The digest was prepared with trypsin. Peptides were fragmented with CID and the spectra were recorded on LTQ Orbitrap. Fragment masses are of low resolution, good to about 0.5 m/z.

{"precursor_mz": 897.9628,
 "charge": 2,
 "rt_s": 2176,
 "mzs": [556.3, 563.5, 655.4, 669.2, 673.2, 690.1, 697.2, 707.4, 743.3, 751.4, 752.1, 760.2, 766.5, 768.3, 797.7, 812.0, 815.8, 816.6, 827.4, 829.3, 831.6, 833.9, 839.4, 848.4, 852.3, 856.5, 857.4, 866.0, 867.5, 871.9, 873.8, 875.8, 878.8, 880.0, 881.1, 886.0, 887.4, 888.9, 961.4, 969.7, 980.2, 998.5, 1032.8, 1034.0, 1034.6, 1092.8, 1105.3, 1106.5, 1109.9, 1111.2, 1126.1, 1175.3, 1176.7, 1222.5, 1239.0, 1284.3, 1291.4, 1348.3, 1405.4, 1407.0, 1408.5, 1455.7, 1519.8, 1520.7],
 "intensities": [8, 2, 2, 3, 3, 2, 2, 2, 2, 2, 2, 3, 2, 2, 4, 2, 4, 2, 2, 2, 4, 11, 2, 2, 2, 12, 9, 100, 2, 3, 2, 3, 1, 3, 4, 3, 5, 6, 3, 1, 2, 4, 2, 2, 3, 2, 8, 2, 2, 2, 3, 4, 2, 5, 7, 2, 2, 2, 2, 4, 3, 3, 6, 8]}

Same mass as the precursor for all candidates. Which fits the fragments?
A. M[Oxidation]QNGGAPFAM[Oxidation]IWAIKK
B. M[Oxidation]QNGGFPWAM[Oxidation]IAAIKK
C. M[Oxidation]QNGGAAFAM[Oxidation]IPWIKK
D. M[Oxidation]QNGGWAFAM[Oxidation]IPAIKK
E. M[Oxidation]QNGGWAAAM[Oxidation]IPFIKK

Answer: D
Matched b and y fragment ions: 6 for A, 6 for B, 6 for C, 14 for D and 9 for E.

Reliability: confident
Ions assigned: 556.3 = y5 | 669.2 = y6 | 673.2 = b6-NH3 | 743.3 = b7-H2O | 887.4 = y8 | 888.9 = parent-H2O 2+ | 961.4 = b9-H2O | 1034.6 = y9 | 1105.3 = y10 | 1222.5 = b11-NH3 | 1519.8 = y14 | 1520.7 = b14